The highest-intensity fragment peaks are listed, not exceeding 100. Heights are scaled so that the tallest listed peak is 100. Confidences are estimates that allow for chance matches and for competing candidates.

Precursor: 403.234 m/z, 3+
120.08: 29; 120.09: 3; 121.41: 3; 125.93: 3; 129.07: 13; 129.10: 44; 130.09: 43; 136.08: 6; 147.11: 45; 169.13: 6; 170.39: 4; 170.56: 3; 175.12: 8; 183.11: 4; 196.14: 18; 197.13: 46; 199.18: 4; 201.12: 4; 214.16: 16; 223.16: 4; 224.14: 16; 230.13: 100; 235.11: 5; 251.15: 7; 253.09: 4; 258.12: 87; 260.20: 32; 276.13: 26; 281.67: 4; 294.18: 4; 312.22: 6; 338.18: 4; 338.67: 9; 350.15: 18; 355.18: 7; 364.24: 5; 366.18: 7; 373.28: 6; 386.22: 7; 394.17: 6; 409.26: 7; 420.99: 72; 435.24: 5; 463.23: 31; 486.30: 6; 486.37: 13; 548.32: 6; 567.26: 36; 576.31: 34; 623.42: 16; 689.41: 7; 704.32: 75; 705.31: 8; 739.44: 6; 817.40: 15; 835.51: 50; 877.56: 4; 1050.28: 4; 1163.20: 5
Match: QIMPDHLLIK
Posterior probability: 0.99
Close rivals: none found
Theoretical neutral mass: 1206.6795 Da
Share of listed intensity explained: 50%
Bond coverage: 6 of 9
Neutral mass: 1206.680 Da
Residues the ladder does not order: Q1-M3, P4-D5
Peak identities: 129.10 (y1-H2O), 130.09 (y1-NH3), 147.11 (y1), 214.16 (a2), 224.14 (b2-H2O), 260.20 (y2), 312.22 (y5(2+)), 350.15 (PDH internal), 355.18 (b3-H2O), 364.24 (HLL internal), 366.18 (DHL internal), 373.28 (y3), 409.26 (y7-H2O(2+)), 463.23 (PDHL internal), 486.37 (y4), 567.26 (b5-H2O), 576.31 (PDHLL internal), 623.42 (y5), 704.32 (b6-H2O), 705.31 (b6-NH3), 817.40 (b7-H2O), 835.51 (y7)

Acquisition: The study's record names Spodoptera frugiperda and Trichoplusia ni. Conditions of this sample: strain: High Five; material: cells; extract: tryptic peptides, high pH reversed-phase prefractionated; method: MaxQuant Andromeda peak list, HCD FTMS. Cleavage enzyme: trypsin. Fragment peaks have been charge-reduced to 1+ wherever their charge could be determined.